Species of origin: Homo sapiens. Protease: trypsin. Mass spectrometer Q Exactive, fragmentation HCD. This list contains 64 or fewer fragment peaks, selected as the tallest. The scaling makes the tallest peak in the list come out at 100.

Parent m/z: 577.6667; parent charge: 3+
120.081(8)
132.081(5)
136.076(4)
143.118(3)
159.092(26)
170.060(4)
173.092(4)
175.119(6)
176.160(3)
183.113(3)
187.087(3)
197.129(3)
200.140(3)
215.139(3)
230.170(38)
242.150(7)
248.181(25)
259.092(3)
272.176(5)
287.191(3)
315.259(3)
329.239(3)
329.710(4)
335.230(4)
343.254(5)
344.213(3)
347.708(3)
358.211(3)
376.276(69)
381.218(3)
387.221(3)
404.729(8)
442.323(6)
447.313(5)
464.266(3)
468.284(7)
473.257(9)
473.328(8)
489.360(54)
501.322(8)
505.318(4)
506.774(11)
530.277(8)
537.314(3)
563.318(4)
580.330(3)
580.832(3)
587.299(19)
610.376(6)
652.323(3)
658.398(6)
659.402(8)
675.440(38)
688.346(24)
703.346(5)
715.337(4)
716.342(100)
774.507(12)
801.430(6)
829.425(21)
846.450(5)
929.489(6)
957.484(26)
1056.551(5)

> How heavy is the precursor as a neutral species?
First m/z − 1.00728, then × 3: 1729.978 Da.

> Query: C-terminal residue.
Lysine [K].

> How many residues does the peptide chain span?
The peptide is 12 residues long.

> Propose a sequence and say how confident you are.
(tmt)-GGEGGELQVWIK(tmt) (99%)

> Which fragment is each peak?
376.276: y1 | 489.360: y2 | 675.440: y3 | 774.507: y4 | 287.191: b1 | 344.213: b2 | 473.257: b3 | 530.277: b4 | 587.299: b5 | 716.342: b6 | 829.425: b7 | 957.484: b8 | 1056.551: b9 | 329.710: y3-NH3++ | 688.346: a6 | 801.430: a7 | 929.489: a8 | 242.150: LQ internal | 159.092: imm W | 230.170: tag ion

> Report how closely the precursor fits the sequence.
We calculate m/z 577.6662, so the error is +0.8 ppm.

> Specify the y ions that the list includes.
y1, y2, y3 and y4.

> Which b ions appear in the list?
b1, b2, b3, b4, b5, b6, b7, b8 and b9.

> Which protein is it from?
Synaptotagmin-like protein 4 (SYTL4, Q96C24), residues 522 to 533.